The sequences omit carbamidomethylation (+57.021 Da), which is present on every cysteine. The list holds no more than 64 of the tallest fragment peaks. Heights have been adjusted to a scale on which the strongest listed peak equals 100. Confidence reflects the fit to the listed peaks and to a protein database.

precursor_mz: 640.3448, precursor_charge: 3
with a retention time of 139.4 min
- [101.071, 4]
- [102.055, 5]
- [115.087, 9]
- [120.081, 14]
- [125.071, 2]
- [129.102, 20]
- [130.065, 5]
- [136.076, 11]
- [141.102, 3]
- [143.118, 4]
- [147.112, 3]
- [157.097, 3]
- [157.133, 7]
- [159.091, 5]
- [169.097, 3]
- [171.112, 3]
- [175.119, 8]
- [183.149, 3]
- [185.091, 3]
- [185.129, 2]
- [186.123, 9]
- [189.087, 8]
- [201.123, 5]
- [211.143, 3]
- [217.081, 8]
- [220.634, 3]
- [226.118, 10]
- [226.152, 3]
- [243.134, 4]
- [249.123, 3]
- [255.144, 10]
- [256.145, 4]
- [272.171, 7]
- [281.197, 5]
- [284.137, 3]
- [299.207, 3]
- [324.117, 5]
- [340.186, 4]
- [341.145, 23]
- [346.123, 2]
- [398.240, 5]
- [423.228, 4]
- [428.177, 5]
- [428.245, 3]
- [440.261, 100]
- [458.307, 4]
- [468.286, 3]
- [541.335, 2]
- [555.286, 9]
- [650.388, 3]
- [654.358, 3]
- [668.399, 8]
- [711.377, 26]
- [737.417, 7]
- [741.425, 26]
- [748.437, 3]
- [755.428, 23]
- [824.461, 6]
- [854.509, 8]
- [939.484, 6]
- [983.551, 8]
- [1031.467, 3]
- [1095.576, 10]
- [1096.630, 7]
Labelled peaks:
440.261 → y4
711.377 → y7
341.145 → internal PQD
755.428 → b7
129.102 → internal GV-28
255.144 → y2-17
1095.576 → b10
226.118 → internal PQ
555.286 → y5
668.399 → b6
175.119 → y1
272.171 → y2
737.417 → b7-18
939.484 → y9
824.461 → y8
102.055 → immonium E
201.123 → internal TV
428.177 → internal SPQD
340.186 → internal PLE
243.134 → internal LE
423.228 → y4-17
143.118 → internal LG-28
101.071 → immonium Q
169.097 → internal PA
211.143 → internal PL
183.149 → internal PL-28
141.102 → internal PA-28
185.091 → internal SP
654.358 → y6
468.286 → b4
650.388 → b6-18
171.112 → internal LG
226.152 → b2
157.097 → internal GV
220.634 → y4(2+)
Assignment: KPLETVSPQDLGVDPAPR (confidence 99%)
Modified residues: none
Formula: C84H139N23O28
Theoretical neutral mass: 1918.0160 Da
Precursor error: -1.8 ppm
Explained intensity: 66%
Cleavages seen: 12 of 17
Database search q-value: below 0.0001
Residues whose order the peaks leave open: K1-P2, L3-E4, T5-V6, P8-Q9, P15-A16

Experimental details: The sample under study is from Bordetella bronchiseptica. Digestion enzyme: trypsin. MS instrument: Q Exactive.